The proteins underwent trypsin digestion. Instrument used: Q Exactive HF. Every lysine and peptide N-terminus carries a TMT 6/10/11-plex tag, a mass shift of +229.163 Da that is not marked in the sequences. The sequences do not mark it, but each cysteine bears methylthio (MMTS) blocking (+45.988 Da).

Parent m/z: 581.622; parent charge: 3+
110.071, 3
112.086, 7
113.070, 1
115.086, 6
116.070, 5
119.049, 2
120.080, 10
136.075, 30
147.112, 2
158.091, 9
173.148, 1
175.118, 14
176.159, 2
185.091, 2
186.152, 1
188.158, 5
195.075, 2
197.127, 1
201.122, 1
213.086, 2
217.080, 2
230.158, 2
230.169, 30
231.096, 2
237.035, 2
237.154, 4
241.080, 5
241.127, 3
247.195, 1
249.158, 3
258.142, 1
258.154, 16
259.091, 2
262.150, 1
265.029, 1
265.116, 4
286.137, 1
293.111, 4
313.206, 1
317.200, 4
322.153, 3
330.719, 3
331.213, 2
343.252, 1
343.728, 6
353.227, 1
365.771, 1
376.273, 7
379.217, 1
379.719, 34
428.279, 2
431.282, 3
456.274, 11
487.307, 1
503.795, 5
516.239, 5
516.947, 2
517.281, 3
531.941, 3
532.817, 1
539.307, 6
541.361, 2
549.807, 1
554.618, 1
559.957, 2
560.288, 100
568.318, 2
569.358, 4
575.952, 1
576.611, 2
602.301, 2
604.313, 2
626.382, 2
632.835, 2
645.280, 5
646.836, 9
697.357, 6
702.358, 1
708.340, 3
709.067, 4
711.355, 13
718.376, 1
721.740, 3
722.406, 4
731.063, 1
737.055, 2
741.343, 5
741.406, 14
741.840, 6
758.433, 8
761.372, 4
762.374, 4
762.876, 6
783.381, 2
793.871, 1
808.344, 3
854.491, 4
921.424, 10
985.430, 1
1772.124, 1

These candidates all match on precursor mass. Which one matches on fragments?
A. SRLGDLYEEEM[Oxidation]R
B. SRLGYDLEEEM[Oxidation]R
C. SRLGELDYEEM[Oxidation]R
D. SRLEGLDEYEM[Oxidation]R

Candidate A, SRLGDLYEEEM[Oxidation]R. Tally of matched b and y ions: 9 for A, 6 for B, 6 for C and 6 for D.

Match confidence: 0.99
Fragment ions: precursor-CH4SO+++ at 560.288; b5++ at 379.719; immonium Y at 136.075; intact tag at 230.169; y2-CH4SO at 258.154; b5-NH3 at 741.406; y1 at 175.118; b10++ at 711.355; b2-NH3 at 456.274; y7-CH4SO at 921.424; b9++ at 646.836; y1-NH3 at 158.091; b5 at 758.433; immonium R-NH3 at 112.086; y5-CH4SO at 645.280; y4-CH4SO at 516.239; b6-NH3 at 854.491; b1 at 317.200; b3-NH3 at 569.358; b2++ at 237.154; y2 at 322.153; y6-CH4SO at 808.344; b4-NH3 at 626.382; precursor-NH3+++ at 575.952; y7 at 985.430; internal LGD at 286.137